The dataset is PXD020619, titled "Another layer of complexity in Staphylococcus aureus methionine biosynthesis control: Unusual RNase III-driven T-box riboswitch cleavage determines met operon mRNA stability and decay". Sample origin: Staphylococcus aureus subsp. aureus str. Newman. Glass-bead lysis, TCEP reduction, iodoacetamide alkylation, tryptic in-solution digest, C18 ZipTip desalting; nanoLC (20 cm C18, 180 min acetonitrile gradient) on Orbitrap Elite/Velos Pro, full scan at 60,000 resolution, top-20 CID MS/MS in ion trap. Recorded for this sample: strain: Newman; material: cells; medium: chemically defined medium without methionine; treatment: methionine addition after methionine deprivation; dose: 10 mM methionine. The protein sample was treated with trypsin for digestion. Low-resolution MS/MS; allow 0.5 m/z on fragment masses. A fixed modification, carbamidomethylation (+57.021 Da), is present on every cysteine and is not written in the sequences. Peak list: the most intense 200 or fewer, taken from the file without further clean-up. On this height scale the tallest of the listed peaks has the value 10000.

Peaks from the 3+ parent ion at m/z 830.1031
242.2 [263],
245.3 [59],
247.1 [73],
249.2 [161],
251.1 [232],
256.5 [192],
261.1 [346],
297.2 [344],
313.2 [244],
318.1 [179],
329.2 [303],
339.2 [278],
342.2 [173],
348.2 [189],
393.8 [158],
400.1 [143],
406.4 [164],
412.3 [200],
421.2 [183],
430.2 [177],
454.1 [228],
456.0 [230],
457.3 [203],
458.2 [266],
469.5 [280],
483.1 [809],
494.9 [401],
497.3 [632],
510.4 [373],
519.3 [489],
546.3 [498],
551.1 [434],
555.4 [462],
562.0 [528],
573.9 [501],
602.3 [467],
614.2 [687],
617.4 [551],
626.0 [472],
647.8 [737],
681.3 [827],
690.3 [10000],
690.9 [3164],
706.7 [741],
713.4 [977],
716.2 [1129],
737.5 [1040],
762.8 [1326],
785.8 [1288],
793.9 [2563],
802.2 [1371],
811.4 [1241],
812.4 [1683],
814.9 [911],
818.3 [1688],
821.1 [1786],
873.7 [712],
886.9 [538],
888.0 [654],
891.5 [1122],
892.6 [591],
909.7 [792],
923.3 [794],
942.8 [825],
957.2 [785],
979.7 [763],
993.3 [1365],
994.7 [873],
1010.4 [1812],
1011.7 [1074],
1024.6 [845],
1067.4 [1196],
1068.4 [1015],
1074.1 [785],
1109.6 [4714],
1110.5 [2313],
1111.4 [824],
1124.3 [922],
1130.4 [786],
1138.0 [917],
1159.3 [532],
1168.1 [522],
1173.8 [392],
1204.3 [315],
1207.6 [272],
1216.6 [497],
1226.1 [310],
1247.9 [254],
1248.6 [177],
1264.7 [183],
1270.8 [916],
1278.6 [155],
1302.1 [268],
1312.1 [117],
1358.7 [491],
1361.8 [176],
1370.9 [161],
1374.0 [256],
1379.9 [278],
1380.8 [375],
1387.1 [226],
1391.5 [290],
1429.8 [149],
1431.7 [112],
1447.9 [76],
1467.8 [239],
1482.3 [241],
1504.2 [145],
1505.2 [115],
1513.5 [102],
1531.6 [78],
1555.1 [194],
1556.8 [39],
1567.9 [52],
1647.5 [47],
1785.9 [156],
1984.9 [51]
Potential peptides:
- LYIDEQTFVPCTPLGIMEILK[Label:13C(6)15N(2)], low
Observed mass: 2487.287 Da
Peak assignments:
- y12++, 690.3
- b9+, 1109.6
- b9+ isotope, 1110.5
- b8+, 1010.4
- b8-NH3+, 993.3
- y7+, 811.4
- y6-NH3+, 737.5
- y12-H2O++, 681.3
- y10++, 562.0
- y4+, 510.4
- y12+, 1379.9
- b12+, 1467.8
- y2-NH3+, 251.1